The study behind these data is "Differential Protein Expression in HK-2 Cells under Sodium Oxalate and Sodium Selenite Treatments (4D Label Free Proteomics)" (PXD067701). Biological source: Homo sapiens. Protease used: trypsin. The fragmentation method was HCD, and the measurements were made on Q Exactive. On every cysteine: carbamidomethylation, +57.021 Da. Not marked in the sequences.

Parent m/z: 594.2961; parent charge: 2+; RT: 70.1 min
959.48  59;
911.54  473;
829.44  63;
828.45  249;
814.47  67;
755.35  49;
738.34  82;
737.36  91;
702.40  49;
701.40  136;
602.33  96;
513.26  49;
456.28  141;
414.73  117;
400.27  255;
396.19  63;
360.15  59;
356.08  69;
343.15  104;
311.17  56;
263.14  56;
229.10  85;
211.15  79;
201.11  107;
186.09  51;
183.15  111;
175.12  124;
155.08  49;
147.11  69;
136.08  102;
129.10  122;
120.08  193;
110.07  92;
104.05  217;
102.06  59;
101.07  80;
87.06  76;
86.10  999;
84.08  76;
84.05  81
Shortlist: no peptide assigned
Measured neutral mass: 1186.578 Da